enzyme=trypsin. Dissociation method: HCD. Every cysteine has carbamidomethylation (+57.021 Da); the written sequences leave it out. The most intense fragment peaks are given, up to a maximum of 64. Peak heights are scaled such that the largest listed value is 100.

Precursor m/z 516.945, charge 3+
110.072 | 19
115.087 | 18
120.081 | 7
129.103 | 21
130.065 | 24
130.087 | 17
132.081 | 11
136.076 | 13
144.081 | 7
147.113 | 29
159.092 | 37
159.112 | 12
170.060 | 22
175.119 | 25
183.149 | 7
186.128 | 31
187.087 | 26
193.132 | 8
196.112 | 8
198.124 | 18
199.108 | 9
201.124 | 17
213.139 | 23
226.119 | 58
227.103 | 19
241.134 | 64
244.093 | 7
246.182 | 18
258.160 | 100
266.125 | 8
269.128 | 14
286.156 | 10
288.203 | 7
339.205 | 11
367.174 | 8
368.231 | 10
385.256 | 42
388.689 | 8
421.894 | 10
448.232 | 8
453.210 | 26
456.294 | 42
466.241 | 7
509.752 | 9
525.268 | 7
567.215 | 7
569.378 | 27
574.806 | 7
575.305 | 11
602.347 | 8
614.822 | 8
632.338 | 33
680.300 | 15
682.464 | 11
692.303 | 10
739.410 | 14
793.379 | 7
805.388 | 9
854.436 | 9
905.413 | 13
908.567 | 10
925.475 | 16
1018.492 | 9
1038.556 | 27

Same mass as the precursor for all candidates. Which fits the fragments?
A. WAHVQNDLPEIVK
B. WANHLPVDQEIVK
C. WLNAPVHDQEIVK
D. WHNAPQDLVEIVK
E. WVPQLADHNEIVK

The answer is WVPQLADHNEIVK, option E. Matched b and y fragment ions: 2 for A, 2 for B, 2 for C, 2 for D and 9 for E.

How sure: 99%
Peak identities: 110.072 (immonium H) | 129.103 (y1-H2O) | 130.087 (y1-NH3) | 147.113 (y1) | 159.092 (immonium W) | 246.182 (y2) | 258.160 (a2) | 286.156 (b2) | 339.205 (internal-PQL) | 421.894 (y11+++) | 525.268 (internal-PQLAD) | 574.806 (y10-H2O++) | 602.347 (y5) | 632.338 (y11++) | 739.410 (y6) | 854.436 (y7) | 925.475 (y8) | 1038.556 (y9)
Likely also present: GAHTVTTQNNEPELLAPLR/4 at m/z 516.02, with 175.119 (y1) | 266.125 (b3) | 288.203 (y2) | 367.174 (b4) | 385.256 (y3) | 456.294 (y4) | 466.241 (b5) | 569.378 (y5) | 682.464 (y6)